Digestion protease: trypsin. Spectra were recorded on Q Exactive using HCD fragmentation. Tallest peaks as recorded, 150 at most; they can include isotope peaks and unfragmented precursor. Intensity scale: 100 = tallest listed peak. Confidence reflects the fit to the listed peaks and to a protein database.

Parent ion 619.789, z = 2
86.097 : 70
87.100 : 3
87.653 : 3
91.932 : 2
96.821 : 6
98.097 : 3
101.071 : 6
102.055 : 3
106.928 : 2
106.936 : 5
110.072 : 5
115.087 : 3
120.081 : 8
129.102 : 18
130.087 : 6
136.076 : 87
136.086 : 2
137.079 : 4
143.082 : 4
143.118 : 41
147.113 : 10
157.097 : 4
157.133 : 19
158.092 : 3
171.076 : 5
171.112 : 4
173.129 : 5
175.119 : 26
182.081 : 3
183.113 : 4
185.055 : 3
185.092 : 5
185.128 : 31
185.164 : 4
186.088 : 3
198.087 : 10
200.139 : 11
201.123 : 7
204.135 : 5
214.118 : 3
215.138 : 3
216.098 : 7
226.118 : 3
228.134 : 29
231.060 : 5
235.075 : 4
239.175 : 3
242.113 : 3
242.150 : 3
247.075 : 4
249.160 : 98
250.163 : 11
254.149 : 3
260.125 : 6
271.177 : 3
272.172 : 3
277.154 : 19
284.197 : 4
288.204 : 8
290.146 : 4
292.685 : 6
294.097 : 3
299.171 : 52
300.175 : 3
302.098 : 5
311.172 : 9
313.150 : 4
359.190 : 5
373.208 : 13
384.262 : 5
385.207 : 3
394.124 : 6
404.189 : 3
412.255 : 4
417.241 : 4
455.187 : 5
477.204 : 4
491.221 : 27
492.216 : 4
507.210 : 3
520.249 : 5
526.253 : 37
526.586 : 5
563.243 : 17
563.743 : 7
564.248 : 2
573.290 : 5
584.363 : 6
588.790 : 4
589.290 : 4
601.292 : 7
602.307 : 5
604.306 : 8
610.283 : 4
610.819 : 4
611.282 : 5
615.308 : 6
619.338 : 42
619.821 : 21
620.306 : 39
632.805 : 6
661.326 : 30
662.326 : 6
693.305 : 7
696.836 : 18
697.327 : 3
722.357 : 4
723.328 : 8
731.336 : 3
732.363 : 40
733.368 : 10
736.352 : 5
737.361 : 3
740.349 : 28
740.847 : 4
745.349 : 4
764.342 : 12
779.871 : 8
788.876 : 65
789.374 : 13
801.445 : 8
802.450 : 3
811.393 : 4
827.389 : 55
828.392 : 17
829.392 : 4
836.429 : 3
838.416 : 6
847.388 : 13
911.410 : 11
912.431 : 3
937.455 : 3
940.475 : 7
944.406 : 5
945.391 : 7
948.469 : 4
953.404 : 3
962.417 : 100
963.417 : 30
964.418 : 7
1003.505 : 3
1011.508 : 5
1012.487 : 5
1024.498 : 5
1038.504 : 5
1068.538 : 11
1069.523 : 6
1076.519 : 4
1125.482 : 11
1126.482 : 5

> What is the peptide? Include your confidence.
LYN[Deamidated]DAGISNDR [very high, 99%]

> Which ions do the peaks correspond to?
| m/z | ion |
|---|---|
| 86.10 | Imm-L/I |
| 87.10 | Imm-L/I 13C |
| 136.08 | Imm-Y |
| 137.08 | Imm-Y 13C |
| 143.12 | internal-GI-CO |
| 158.09 | y1-NH3 |
| 171.11 | internal-GI |
| 173.13 | internal-IS-CO |
| 175.12 | y1 |
| 183.11 | internal-IS-H2O |
| 201.12 | internal-IS |
| 231.06 | internal-N[Deamidated]D |
| 242.15 | internal-AGI |
| 249.16 | a2 |
| 250.16 | a2 13C |
| 277.15 | b2 |
| 290.15 | y2 |
| 302.10 | internal-N[Deamidated]DA |
| 394.12 | internal-YN[Deamidated]D |
| 404.19 | y3 |
| 491.22 | y4 |
| 507.21 | b4 |
| 563.24 | y10²⁺ |
| 563.74 | y10²⁺ 13C |
| 564.25 | y10²⁺ 13C2 |
| 604.31 | y5 |
| 661.33 | y6 |
| 662.33 | y6 13C |
| 732.36 | y7 |
| 733.37 | y7 13C |
| 847.39 | y8 |
| 944.41 | y9-H2O |
| 945.39 | y9-NH3 |
| 962.42 | y9 |
| 963.42 | y9 13C |
| 964.42 | y9 13C2 |
| 1125.48 | y10 |
| 1126.48 | y10 13C |